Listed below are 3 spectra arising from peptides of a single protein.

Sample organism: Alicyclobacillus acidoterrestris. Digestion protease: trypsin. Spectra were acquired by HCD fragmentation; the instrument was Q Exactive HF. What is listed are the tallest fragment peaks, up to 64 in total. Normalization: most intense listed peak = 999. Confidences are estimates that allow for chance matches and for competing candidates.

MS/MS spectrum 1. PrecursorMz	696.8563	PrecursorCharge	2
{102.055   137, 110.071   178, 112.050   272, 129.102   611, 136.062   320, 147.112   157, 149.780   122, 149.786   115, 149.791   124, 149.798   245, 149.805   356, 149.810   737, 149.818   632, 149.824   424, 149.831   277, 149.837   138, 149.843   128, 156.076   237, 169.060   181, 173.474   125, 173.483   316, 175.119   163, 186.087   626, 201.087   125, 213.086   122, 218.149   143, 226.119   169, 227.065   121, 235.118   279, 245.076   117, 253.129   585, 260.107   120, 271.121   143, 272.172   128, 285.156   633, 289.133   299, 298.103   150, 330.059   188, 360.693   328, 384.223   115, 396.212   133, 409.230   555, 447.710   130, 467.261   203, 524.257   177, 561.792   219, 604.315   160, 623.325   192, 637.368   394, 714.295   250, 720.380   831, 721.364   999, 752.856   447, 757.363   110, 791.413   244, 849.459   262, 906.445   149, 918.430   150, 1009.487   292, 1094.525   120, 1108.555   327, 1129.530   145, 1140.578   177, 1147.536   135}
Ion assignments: y1 +H at 156.076, y2 +P at 253.129, y7 at 721.364, y8 +K at 849.459, y9 +C(cam) at 1009.487, y10 +V at 1108.555, y11++ +V at 604.315, b2 +GQ at 186.087, b3 +V at 285.156, b4 +V at 384.223, b11 at 1140.578, y2-H2O at 235.118, b2-NH3 at 169.060, b11-H2O++ at 561.792, imm. H at 110.071
First choice: GQVVC(cam)KPGSINPH
P(correct): 99%

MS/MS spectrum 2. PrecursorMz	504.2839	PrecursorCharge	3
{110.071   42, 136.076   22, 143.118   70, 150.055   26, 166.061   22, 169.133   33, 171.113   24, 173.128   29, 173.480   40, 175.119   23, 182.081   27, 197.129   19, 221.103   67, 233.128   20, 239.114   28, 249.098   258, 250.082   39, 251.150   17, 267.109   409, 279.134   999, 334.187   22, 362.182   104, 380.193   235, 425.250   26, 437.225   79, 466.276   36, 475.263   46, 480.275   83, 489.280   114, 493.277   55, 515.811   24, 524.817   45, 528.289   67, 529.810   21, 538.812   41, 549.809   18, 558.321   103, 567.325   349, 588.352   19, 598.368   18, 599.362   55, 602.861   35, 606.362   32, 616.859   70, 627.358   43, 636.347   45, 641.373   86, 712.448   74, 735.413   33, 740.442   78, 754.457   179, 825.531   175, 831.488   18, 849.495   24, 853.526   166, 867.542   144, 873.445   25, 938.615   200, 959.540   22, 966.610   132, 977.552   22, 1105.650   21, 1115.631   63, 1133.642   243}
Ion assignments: y1 +Y at 182.081, y2 +P at 279.134, b2 +EH at 267.109, b3 +I at 380.193, b4 +L at 493.277, b5 +L at 606.362, b7 +SR at 849.495, b7++ at 425.250, b8 +Q at 977.552, b8++ at 489.280, b9++ +V at 538.812, b10 +G at 1133.642, b10++ at 567.325, b11++ +V at 616.859, b2-H2O at 249.098, b3-H2O at 362.182, b4-H2O at 475.263, b5-H2O at 588.352, b7-H2O at 831.488, b8-H2O at 959.540, b8-H2O++ at 480.275, b9-H2O++ at 529.810, b10-H2O at 1115.631, b10-H2O++ at 558.321, a2 at 239.114, a10 at 1105.650, internal VP-CO at 169.133, internal VP at 197.129, internal HI at 251.150, imm. H at 110.071, imm. Y at 136.076
First choice: EHILLSRQVGVPY
P(correct): 99%

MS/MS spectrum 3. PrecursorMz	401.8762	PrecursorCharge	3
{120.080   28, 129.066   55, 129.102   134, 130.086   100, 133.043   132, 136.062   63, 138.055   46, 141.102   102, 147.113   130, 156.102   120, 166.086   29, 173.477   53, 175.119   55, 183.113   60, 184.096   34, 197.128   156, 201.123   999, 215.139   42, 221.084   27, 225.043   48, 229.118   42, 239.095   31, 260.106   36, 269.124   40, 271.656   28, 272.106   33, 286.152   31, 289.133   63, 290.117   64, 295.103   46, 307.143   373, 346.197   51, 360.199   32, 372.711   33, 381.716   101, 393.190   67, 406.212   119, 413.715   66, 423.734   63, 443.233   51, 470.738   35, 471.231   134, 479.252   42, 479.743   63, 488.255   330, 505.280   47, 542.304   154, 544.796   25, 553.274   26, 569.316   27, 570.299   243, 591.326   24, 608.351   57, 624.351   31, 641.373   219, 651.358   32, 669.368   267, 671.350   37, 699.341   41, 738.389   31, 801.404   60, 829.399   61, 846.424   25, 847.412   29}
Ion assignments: y1 +K at 147.113, y2 +C(cam) at 307.143, y3 +V at 406.212, y4 +V at 505.280, y7++ +RGQ at 423.734, y8++ +E at 488.255, y9++ +I at 544.796, b2 +DI at 229.118, b6 at 699.341, y1-H2O at 129.102, y1-NH3 at 130.086, y2-H2O at 289.133, y2-NH3 at 290.117, y8-H2O++ at 479.252, y8-NH3++ at 479.743, b5-H2O at 553.274, a2 at 201.123, a6 at 671.350, internal VC(cam) at 260.106, internal ER at 286.152, internal ERGQ at 471.231, imm. C(cam) at 133.043
First choice: DIERGQVVC(cam)K
P(correct): 99%

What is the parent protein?
Elongation factor Tu (tuf, T0D867).

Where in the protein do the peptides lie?
EHILLSRQVGVPY (118-130), DIERGQVVCK (287-296), GQVVCKPGSINPH (291-303).

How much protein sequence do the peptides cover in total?
30 of the 395 residues, or 8%.